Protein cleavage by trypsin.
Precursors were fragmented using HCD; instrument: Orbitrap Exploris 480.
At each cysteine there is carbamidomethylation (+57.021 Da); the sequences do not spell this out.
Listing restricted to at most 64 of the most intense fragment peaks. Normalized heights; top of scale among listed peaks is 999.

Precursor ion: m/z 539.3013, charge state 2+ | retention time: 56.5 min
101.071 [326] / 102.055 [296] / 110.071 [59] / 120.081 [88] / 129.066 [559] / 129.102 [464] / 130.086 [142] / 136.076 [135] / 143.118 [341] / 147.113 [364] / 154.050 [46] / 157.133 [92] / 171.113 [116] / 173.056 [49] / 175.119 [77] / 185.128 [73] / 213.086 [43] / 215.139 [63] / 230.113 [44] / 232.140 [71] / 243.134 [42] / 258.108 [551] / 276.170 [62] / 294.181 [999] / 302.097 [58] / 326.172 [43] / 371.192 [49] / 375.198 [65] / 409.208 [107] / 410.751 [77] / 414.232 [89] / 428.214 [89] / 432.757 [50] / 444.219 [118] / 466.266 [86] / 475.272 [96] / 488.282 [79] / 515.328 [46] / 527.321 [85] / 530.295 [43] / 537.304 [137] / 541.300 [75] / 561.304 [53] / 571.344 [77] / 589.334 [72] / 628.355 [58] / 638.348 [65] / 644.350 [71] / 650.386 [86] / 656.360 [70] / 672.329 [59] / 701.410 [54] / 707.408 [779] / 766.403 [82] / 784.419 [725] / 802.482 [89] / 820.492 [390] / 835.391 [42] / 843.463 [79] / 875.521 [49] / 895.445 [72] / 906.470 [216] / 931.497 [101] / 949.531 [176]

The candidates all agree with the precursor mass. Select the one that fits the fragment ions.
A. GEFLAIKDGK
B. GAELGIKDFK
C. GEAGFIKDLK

B, that is, GAELGIKDFK. Looking at matched b and y ions, we get 2 for A, 16 for B and 5 for C.

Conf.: high, 99%
Peak labels: a2 101.071, immonium E 102.055, immonium F 120.081, b2 129.066, y1-H2O 129.102, y1-NH3 130.086, internal LG-CO 143.118, y1 147.113, internal LG 171.113, internal EL-CO 215.139, a3 230.113, internal EL 243.134, b3 258.108, y2-H2O 276.170, y2 294.181, b4 371.192, y3 409.208, y7²⁺ 410.751, internal GIKD 414.232, b5 428.214, y8-H2O²⁺ 466.266, y8²⁺ 475.272, parent-H2O²⁺ 530.295, y4 537.304, b6 541.300, y5 650.386, y6 707.408, b8-H2O 766.403, b8 784.419, y7-H2O 802.482, y7 820.492, y8 949.531
Another precursor seems to contribute: KVETLPDDQTLAER (3+), giving y1 175.119, y3 375.198, y4 488.282, b5 571.344, y5 589.334